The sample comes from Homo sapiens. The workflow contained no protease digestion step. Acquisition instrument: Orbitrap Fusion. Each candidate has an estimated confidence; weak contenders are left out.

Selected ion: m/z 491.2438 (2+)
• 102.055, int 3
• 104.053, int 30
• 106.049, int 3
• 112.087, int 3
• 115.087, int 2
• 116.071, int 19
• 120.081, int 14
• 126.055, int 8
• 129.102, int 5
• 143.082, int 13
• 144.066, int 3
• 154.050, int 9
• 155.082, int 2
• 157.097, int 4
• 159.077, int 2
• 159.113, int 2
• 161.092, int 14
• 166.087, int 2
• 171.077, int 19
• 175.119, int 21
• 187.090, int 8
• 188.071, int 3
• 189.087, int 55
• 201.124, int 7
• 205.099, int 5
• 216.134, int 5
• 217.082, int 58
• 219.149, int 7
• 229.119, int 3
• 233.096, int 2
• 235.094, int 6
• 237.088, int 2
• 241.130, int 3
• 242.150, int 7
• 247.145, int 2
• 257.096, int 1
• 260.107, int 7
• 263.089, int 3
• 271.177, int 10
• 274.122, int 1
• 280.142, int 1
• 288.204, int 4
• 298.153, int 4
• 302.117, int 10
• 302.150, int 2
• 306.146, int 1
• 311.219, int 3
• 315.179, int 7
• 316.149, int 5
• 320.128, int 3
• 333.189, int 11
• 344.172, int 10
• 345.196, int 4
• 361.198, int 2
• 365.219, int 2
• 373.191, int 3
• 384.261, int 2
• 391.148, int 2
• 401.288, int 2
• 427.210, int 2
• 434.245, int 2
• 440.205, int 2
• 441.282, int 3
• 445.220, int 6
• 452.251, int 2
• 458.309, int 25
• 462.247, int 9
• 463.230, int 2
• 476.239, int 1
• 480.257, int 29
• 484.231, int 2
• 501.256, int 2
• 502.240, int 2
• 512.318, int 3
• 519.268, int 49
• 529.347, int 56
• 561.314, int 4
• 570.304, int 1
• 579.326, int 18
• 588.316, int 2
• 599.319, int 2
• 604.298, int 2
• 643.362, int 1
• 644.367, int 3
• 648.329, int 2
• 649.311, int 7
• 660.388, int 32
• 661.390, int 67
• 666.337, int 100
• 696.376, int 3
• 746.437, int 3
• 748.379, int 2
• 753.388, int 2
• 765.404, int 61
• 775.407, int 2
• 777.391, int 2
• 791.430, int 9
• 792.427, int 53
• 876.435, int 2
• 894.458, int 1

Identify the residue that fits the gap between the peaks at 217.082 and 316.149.
The separation is 99.067, consistent with valine (V) at residue mass 99.068.

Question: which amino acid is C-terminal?
Tryptophan, i.e. W.

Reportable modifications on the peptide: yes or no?
No modifications to list.

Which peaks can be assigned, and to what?
y1 at 205.10, y2 at 361.20, y3 at 462.25, y4 at 519.27, y5 at 666.34, y6 at 765.40, y7 at 894.46, b2 at 217.08, b3 at 316.15, b7 at 777.39, y2-NH3 at 344.17, y3-NH3 at 445.22, y4-H2O at 501.26, y4-NH3 at 502.24, y5-H2O at 648.33, y5-NH3 at 649.31, y6-NH3 at 748.38, y7-H2O at 876.44, a2 at 189.09, internal FGT at 306.15, internal GTR at 315.18, imm. E at 102.06, imm. R-NH3 at 112.09, imm. F at 120.08

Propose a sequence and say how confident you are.
SEVFGTRW - 99%

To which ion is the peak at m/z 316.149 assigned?
m/z 316.149 is b3: the first 3 residues (SEV), charge 1+.

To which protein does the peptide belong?
Palmitoyltransferase ZDHHC21 (ZDHHC21, Q8IVQ6), residues 234 to 241.